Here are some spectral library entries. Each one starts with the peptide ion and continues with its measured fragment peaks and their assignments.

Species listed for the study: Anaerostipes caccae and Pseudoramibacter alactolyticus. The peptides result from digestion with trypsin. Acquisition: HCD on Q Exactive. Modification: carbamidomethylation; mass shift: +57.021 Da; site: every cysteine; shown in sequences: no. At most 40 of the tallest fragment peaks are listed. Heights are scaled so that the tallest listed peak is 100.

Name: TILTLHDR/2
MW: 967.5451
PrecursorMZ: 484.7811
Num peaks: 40
70.066 44
72.081 78
74.061 13 a1
84.045 10
84.081 20
86.061 6
86.097 100 imm(L/I)
90.055 6
101.071 14
102.055 6
104.053 7
110.072 51 imm(H)
120.081 12
129.103 28
130.086 7
136.076 12
143.118 22
147.113 7
171.113 11
175.119 28 y1
187.144 82 a2
199.180 14
215.139 26 b2
223.155 12 internal LH-CO
234.024 26
244.165 6
251.151 11 internal LH
274.054 57
274.187 8
278.150 15
296.160 7
377.715 11 y6²⁺
410.179 6 y3-NH3
427.206 5 y3
540.289 10 y4
641.336 24 y5
718.362 6
754.420 38 y6
759.341 5
969.471 5
Est. probability: 99%

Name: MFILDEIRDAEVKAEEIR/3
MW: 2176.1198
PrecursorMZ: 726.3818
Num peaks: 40
175.119 14 y1
206.100 15
213.087 15
228.134 9
251.121 79 a2
279.116 54 b2
288.203 28 y2
312.155 18
392.203 17 b3
401.287 9
591.313 10
617.325 29 y5
665.381 19
707.920 11
713.396 10
714.894 17 y12²⁺
721.402 8
721.918 13
745.424 18 y6
747.415 10
756.432 13
777.394 11
779.420 19 y13²⁺
779.917 22 y13²⁺+i
801.940 11
836.929 49 y14²⁺
844.479 26
859.487 15
893.471 100 y15²⁺
950.012 92 y16²⁺
972.040 10
974.520 11
997.475 10
1023.549 35 y17²⁺
1048.503 9
1103.564 12
1112.496 12
1333.658 17 b11
1356.631 11
1441.792 17
Est. probability: 99%

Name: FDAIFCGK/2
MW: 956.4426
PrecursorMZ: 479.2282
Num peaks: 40
70.066 6
72.081 6
74.061 2
84.081 6 imm(K-NH3)
86.097 30 imm(L/I)
88.040 2 imm(D)
101.071 1
102.055 1
103.054 2
110.072 5
120.081 100 imm(F)
129.102 8 y1-H2O
130.086 3 y1-NH3
133.043 2 imm(C(cam))
136.076 3
143.118 2
147.112 4 y1
157.133 6 internal AI-CO
165.102 3
173.128 2
175.119 3
185.128 4 internal AI
186.124 3 y2-H2O
191.118 4
199.180 2
204.134 10 y2
217.097 13
235.107 16 a2
263.102 24 b2
280.111 2 internal FC-CO
300.155 3 internal DAI
308.107 3 internal FC
334.139 6 b3
364.164 18 y3
401.217 2
511.233 23 y4
624.315 5 y5
695.354 15 y6
810.384 9 y7
811.374 3
Est. probability: 99%

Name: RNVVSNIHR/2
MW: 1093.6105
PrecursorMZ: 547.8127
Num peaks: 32
79.981 9
84.081 10
86.097 30 imm(L/I)
87.964 8
93.709 10
110.071 58 imm(H)
112.087 12 imm(R-NH3)
115.086 9
129.102 21
150.695 9
157.109 27 y1-H2O
158.093 11 y1-NH3
175.119 100 y1
186.126 12
254.125 13 b2-NH3
295.152 14 y2-NH3
323.558 8
343.174 10
485.356 26
530.776 9
539.300 76 y4
539.795 25
670.367 13 b6
755.448 19 a7
780.354 16
783.440 25 b7
824.466 16 y7
869.414 12
872.604 11
901.783 10
920.495 34 b8
938.514 21 y8
Est. probability: 99%